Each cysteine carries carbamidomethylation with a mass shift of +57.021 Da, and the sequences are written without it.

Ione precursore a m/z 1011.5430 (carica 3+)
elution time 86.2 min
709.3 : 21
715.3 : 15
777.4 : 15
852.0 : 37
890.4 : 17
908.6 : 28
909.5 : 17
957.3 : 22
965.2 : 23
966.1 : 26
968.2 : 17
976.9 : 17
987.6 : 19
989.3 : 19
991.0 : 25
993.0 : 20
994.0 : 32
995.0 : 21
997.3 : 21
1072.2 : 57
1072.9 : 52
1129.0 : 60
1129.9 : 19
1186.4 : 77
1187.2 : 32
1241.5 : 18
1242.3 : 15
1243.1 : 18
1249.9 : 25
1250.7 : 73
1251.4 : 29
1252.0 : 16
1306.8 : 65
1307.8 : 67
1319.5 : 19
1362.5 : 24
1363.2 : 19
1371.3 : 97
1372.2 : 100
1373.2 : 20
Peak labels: 852.0 is y15 2+, 908.6 is y16 2+ +L, 965.2 is y17 2+ +I, 1072.2 is y19 2+ +IT, 1129.0 is y20 2+ +I, 1186.4 is y21 2+ +D, 1306.8 is y23 2+ +LQ, 1371.3 is y24 2+ +E, 957.3 is y25 3+ +K, 777.4 is b6, 890.4 is b7 +I, 709.3 is y12 2+ or y19-H2O 3+, 715.3 is y6 or y19 3+
Matches: {"YKELQDIITILGLDELSEEDRLTVAR": 0.90}
PTMs: none
Calculated monoisotopic mass: 3031.6077 Da
Bond coverage: 9 of 25
Measured neutral mass: 3031.607 Da

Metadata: The peptides result from digestion with trypsin. MS/MS fragmentation: CID. Fragment masses are of low resolution, good to about 0.5 m/z.